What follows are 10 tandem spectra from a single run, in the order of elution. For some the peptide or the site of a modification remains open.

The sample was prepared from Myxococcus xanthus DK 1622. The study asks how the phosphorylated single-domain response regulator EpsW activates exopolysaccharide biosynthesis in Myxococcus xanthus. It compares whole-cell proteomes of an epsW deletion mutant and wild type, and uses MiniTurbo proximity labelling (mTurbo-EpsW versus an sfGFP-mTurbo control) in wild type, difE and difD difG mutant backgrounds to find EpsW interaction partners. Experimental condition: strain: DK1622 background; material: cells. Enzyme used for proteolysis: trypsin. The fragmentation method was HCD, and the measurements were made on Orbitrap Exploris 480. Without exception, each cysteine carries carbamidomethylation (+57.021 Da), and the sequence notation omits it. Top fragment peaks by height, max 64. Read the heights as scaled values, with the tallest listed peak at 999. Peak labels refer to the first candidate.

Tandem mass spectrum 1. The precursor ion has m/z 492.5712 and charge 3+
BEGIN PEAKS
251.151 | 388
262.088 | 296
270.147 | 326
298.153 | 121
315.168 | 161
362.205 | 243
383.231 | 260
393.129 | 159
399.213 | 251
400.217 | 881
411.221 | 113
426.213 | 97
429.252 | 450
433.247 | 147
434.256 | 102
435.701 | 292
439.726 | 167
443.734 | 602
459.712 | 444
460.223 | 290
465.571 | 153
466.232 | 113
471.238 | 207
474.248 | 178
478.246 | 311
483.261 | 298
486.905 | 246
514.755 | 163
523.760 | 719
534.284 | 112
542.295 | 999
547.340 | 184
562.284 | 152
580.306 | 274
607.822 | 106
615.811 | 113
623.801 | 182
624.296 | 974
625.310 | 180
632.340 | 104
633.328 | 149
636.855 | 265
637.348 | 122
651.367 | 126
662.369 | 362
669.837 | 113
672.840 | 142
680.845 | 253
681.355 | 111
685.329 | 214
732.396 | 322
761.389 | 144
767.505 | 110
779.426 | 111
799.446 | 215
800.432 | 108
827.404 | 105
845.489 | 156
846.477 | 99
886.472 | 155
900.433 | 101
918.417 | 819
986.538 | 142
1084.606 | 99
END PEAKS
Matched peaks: y3 362.205, y4 433.247, y6 632.340, y7 761.389, y9 986.538, y10(2+) 542.295, y11(2+) 615.811, y12(2+) 672.840, b3 393.129, p-CH4SO(3+) 471.238, p-NH3(3+) 486.905
Interpretation: MNM(ox)PPKEAQASQK
ID confidence: moderate
Not ruled out: M(ox)NMPPKEAQASQK (very low)
Protein: Phosphoglucosamine mutase (glmM, A0AAE6G2B0)
Location: 5-17
Taxon: Myxococcus xanthus

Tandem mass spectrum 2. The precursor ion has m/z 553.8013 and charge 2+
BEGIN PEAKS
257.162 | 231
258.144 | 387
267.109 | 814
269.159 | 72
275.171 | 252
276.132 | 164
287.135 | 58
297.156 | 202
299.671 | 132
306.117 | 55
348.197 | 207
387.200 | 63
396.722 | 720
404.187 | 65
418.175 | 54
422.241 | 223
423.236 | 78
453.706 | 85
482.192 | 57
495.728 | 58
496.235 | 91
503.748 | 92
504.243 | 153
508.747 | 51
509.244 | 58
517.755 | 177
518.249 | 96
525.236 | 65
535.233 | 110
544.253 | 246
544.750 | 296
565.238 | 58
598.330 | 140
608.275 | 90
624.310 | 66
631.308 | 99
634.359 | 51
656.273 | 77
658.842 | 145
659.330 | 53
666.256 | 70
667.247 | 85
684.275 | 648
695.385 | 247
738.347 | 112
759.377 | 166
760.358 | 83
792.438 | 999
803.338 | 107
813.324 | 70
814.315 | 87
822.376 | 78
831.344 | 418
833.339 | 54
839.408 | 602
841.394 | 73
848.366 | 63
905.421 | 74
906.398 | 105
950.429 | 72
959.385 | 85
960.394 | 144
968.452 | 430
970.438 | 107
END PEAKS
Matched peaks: y6 598.330, y6(2+) 299.671, y7 695.385, y7(2+) 348.197, y8 792.438, y8(2+) 396.722, y4-NH3 387.200, y9-H2O(2+) 423.236, b4-H2O 297.156
Interpretation: AATAPPPPTGAR
ID confidence: high
Not ruled out: -
Modified residues: none
Matched intensity: 25%
Bond coverage: 3 of 11
Protein: Protein-glutamate methylesterase/protein-glutamine glutaminase 3 (cheB3, Q1CZL0)
Location: 146-157
Taxon: Myxococcus xanthus
Further peaks fit a co-eluting peptide: HETNAMFQK, charge 2, m/z 553.26; its peaks: b2 267.109, y2 275.171, y3 422.241, b6 684.275, b7 831.344, y7 839.408, y8 968.452

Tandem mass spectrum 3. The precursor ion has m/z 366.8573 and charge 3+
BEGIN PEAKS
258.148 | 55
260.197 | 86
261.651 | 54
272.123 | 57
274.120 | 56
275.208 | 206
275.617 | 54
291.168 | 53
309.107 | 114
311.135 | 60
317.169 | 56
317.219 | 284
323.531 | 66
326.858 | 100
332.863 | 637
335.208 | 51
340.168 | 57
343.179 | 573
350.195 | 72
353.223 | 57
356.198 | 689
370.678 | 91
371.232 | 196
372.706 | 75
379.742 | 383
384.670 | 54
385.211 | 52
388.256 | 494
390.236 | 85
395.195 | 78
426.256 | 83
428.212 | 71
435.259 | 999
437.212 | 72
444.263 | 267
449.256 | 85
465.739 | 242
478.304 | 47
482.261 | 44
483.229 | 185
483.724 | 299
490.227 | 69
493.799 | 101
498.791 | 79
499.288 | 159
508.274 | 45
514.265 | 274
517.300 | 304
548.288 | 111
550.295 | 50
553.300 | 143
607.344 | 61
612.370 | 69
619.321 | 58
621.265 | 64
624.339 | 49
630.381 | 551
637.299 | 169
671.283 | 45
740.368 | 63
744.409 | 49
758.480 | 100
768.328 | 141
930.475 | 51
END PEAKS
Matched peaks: y2 260.197, y4 478.304, y5 607.344, y6 744.409, y6(2+) 372.706, y8 930.475, y8(2+) 465.739, y9(2+) 514.265, y9(3+) 343.179, b6 621.265, b6(2+) 311.135, y3-NH3 390.236
Interpretation: APGEHEAFLK
ID confidence: high
Not ruled out: -
Modified residues: none
Matched intensity: 16%
Bond coverage: 6 of 9
Protein: Type I restriction enzyme R protein N-terminal domain-containing protein (MXAN_6798, Q1CXF8)
Location: 193-202
Taxon: Myxococcus xanthus
Further peaks fit a co-eluting peptide: NVEKLEAAVK, charge 3, m/z 367.55; its peaks: y3 317.219, y4 388.256, y5 517.300, y6 630.381, y7 758.480

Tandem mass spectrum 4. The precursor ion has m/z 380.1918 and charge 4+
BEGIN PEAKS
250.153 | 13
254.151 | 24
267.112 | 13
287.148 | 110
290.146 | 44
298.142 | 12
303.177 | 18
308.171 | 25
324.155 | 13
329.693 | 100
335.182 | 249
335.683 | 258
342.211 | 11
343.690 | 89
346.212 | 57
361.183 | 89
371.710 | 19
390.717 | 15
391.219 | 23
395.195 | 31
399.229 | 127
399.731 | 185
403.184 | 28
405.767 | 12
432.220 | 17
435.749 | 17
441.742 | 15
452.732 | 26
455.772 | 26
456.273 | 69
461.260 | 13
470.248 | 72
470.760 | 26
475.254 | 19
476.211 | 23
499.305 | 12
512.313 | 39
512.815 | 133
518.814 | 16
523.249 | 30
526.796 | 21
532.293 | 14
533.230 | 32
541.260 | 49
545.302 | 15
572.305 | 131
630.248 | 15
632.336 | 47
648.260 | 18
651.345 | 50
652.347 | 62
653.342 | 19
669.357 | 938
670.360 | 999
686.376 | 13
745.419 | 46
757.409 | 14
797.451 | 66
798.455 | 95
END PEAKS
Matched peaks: y2 290.146, y3 361.183, y4 476.211, y5 533.230, y6 648.260, b4 403.184, b6(2+) 287.148, b7 686.376, b7(2+) 343.690, b8 757.409, b9(2+) 435.749, y6-H2O 630.248
Interpretation: HGAHLGIALDGDADR
ID confidence: high
Not ruled out: -
Modified residues: none
Matched intensity: 10%
Bond coverage: 9 of 14
Protein: Phosphoglucosamine mutase (glmM, Q1D498)
Location: 242-256
Taxon: Myxococcus xanthus
Further peaks fit a co-eluting peptide: LIIKPPEAQK, charge 3, m/z 379.57; its peaks: y4 475.254, y5 572.305, y6 669.357, y7 797.451

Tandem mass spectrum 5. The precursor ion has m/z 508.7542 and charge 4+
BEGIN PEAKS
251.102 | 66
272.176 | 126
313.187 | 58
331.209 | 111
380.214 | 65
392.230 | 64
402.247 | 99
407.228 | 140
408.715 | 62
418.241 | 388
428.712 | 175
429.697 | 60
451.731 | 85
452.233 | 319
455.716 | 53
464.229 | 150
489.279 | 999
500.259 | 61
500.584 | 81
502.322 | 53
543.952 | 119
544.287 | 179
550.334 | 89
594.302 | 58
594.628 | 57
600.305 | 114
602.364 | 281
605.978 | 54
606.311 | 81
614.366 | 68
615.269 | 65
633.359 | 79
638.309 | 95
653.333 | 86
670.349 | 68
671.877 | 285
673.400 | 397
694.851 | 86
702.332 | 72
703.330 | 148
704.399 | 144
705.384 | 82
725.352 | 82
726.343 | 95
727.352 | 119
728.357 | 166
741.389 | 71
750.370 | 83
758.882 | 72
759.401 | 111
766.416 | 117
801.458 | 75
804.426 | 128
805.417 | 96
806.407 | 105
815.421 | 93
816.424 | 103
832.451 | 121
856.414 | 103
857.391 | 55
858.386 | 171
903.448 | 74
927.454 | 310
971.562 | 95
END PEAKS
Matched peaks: y3 407.228, y6(2+) 380.214, y10(2+) 638.309, y11(2+) 694.851, y12(2+) 758.882, y13(2+) 815.421, y13(3+) 543.952, y14(3+) 605.978, y12-NH3(2+) 750.370, y13(3+) M+1 544.287, y14(3+) M+1 606.311
Interpretation: DTWLQLHYTDHSKPYK
ID confidence: high
Not ruled out: -
Modified residues: none
Matched intensity: 13%
Bond coverage: 7 of 15
Protein: Uncharacterized protein (MXAN_2098, Q1DAJ7)
Location: 186-201
Taxon: Myxococcus xanthus

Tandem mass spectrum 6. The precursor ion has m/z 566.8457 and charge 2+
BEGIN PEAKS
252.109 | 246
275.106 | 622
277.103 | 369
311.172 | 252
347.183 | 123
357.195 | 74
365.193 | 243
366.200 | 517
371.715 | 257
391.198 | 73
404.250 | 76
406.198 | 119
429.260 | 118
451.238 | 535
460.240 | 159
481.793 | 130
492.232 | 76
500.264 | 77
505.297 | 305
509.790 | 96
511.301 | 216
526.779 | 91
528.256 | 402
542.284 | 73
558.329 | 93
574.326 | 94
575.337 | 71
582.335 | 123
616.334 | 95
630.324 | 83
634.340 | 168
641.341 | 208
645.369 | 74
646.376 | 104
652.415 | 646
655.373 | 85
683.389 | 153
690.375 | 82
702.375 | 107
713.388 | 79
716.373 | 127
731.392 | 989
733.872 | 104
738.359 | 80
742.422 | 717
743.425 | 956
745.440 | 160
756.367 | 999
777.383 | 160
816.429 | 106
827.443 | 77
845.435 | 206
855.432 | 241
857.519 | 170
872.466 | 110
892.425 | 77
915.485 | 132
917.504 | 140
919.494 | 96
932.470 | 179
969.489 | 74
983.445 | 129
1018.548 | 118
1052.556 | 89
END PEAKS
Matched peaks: y6 652.415, y9(2+) 481.793, p-NH3(2+) 558.329
Interpretation: VAPNVPAPLVR
ID confidence: low
Not ruled out: -
Further peaks fit a co-eluting peptide: HNLYLDVNPETGSIK, charge 3, m/z 567.29; its peaks: b2 252.109, b3 365.193, y4 404.250, y5 505.297, b4 528.256, y6 634.340, b5 641.341, y7 731.392, b6 756.367, y8 845.435, b7 855.432

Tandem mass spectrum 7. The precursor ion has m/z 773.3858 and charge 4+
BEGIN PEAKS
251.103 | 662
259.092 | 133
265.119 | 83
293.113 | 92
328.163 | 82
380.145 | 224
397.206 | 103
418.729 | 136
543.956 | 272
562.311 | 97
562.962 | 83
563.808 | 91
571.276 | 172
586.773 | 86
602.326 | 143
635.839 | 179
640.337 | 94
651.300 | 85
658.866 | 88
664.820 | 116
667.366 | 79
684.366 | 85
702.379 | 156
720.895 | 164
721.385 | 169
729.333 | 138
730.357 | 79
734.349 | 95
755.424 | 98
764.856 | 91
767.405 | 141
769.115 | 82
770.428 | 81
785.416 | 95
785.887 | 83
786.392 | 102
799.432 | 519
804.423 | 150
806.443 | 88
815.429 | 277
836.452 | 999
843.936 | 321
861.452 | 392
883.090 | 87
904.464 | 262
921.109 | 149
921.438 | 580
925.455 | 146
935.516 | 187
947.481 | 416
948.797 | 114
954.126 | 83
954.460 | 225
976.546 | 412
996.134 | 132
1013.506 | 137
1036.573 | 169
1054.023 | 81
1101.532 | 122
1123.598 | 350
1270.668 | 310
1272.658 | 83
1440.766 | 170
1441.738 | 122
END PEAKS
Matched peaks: y3 397.206, y5 640.337, y7 836.452, y7(2+) 418.729, y8 935.516, y9 1036.573, y10 1123.598, y10(2+) 562.311, y11 1270.668, y11(2+) 635.839, y13 1440.766, y13(2+) 720.895, y14(2+) 770.428, y22(3+) 799.432, y24(3+) 861.452, y25(3+) 904.464, y26(3+) 947.481, b2 251.103, b3 380.145, y6-H2O 721.385, p-NH3(4+) 769.115, internal-EE 259.092, internal-TY 265.119, internal-YE 293.113
Interpretation: SYEEGEPPRGNTYAVGLFSTVPVKDSYK
ID confidence: high
Not ruled out: -
Modified residues: none
Matched intensity: 51%
Bond coverage: 13 of 27
Protein: NAD glycohydrolase translocation F5/8 type C domain-containing protein (MXAN_2312, Q1D9Z1)
Location: 235-262
Taxon: Myxococcus xanthus

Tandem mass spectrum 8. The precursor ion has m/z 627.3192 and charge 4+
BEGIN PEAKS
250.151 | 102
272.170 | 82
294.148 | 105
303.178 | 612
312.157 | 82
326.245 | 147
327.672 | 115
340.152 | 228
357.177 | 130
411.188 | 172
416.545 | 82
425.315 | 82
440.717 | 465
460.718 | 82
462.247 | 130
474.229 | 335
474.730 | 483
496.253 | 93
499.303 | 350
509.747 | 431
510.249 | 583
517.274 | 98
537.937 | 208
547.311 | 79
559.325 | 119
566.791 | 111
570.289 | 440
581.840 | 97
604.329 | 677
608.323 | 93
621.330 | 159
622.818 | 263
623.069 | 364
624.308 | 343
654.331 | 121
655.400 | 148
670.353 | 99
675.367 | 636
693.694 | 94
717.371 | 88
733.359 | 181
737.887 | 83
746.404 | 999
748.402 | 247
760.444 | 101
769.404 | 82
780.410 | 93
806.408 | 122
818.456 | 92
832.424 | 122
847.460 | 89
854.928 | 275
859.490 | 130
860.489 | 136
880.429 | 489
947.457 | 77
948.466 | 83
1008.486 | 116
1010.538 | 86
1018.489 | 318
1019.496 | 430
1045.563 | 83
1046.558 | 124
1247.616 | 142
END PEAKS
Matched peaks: y2 303.178, y4 517.274, y5 654.331, y5(2+) 327.672, y7 880.429, y7(2+) 440.717, y7(3+) 294.148, y9 1008.486, y12 1247.616, y12(2+) 624.308, y12(3+) 416.545, y15(2+) 737.887, y16(2+) 806.408, y16(3+) 537.937, y17(2+) 854.928, y17(3+) 570.289, y20(3+) 693.694, y21(3+) 717.371, b3 357.177, b3-NH3 340.152, b4-NH3 411.188, b7-H2O 780.410, b12-H2O(2+) 621.330, b13-NH3(2+) 670.353, b16-H2O(2+) 769.404, p-H2O(4+) 622.818, p-NH3(4+) 623.069, internal-PHAGV 462.247
Interpretation: QDLAAWLPHAGVPAAGAPEHVDQR
ID confidence: high
Not ruled out: -
Modified residues: none
Matched intensity: 41%
Bond coverage: 11 of 23
Protein: Methylenetetrahydrofolate--tRNA-(uracil-5-)-methyltransferase TrmFO (trmFO, Q9S449)
Location: 432-455
Taxon: Myxococcus xanthus

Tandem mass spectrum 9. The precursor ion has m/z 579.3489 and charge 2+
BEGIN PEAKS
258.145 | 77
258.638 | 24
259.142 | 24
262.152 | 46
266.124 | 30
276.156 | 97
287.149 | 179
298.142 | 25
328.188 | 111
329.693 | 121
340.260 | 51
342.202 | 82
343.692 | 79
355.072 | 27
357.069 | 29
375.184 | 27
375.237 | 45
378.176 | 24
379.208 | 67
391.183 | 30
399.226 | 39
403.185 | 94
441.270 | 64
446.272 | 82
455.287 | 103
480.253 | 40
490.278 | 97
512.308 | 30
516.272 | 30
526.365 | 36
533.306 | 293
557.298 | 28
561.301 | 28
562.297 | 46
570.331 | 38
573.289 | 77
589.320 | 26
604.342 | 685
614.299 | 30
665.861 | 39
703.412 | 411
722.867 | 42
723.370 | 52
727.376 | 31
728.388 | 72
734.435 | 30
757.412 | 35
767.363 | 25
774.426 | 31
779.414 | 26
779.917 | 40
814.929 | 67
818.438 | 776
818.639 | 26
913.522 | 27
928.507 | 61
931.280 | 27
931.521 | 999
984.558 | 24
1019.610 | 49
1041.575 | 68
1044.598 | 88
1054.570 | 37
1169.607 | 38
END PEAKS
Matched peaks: y2 262.152, y3 375.237, y4 446.272, y5 533.306, y6 604.342, y7 703.412, y8 818.438, y9 931.521, y10 1044.598, b3 340.260, b4 455.287, y7-NH3(2+) 343.692, internal-VAS 258.145, internal-LDV 328.188, internal-LLD 342.202, internal-LDVA 399.226, internal-LLDV 441.270
Interpretation: LLLDVASALSR
ID confidence: very high
Not ruled out: -
Modified residues: none
Matched intensity: 65%
Bond coverage: 9 of 10
Protein: Arginine--tRNA ligase (argS, Q1D785)
Location: 512-522
Taxon: Myxococcus xanthus
Further peaks fit a co-eluting peptide: HGAHLGIALDGDADRLIVVDEK, charge 4, m/z 579.31; its peaks: b3 266.124, y2 276.156, y3 391.183, b4 403.185, b5 516.272, b6 573.289, y5 589.320, b8 757.412

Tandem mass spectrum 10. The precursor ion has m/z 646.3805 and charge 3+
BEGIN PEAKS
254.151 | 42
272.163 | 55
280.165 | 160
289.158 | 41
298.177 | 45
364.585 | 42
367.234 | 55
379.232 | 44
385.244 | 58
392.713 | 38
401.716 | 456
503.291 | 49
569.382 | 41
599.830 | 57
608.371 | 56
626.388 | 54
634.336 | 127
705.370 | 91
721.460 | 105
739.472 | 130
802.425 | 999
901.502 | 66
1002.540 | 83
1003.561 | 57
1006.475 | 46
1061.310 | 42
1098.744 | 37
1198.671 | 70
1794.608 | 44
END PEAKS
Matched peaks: y2 289.158, y4 503.291, y5 634.336, y6 705.370, y7 802.425, y7(2+) 401.716, y8 901.502, y9 1002.540, y11 1198.671, y11(2+) 599.830, b3 272.163, b4 385.244, b7 626.388, b8 739.472, y7-H2O(2+) 392.713, b3-H2O 254.151, b4-H2O 367.234, b7-H2O 608.371, b8-H2O 721.460, internal-PVT-H2O 280.165, internal-PVT 298.177
Interpretation: VATLLAGLPVTVPAMTINR
ID confidence: very high
Not ruled out: -
Modified residues: none
Matched intensity: 89%
Bond coverage: 11 of 18
Protein: acetyl-CoA C-acyltransferase (MXAN_5135, Q1D234)
Location: 81-99
Taxon: Myxococcus xanthus